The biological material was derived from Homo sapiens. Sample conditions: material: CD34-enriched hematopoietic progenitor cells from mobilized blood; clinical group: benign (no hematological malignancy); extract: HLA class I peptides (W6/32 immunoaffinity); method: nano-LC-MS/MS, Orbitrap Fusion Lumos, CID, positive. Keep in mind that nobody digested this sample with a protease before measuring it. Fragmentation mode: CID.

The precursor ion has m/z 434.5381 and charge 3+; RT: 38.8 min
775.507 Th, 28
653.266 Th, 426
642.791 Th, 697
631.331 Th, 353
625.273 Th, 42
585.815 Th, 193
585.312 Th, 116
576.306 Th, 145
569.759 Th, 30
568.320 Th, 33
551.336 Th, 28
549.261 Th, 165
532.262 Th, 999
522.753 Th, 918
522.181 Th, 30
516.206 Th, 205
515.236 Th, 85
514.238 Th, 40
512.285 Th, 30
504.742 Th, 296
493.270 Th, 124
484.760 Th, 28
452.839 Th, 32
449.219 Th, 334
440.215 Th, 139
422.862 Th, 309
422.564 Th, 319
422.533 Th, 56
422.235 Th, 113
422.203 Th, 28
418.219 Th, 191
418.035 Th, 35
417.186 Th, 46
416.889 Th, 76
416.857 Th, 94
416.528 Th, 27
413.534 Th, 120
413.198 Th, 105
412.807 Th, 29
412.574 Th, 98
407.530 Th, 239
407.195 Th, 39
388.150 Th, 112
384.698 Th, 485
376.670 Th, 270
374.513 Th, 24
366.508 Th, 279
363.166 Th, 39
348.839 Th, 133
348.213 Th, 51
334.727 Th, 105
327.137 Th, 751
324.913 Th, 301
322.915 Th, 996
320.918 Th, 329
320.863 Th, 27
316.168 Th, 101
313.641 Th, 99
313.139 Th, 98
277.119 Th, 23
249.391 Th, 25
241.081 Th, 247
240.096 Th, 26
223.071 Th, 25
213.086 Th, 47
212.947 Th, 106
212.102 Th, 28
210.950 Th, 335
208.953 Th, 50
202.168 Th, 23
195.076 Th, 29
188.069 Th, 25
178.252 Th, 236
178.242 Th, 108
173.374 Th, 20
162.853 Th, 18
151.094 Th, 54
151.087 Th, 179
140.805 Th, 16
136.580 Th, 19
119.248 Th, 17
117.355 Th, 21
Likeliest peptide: QEFEHVNGRW
ID confidence: very high, 99%
Runners-up: none in contention
Formula: C58H80N18O17
Share of listed intensity explained: 45%
Bond coverage: 7 of 9
Protein: Chromodomain-helicase-DNA-binding protein 4 (CHD4, Q14839)
Residues: 1507-1516
Taxon: Homo sapiens
Observed mass: 1300.592 Da
Ion assignments:
b2-18	240.096
b2-17	241.081
internal EF	277.119
y5^2+	316.168
b5-18^2+	327.137
y8^3+	348.839
b6-18^2+	376.670
y6^2+	384.698
b3-17	388.150
y3	418.219
y7-18^2+	440.215
y7^2+	449.219
y8-17^2+	514.238
y4-17	515.236
b4-18	516.206
y8^2+	522.753
y4	532.262
b9^2+	549.261
y5	631.331
b5-18	653.266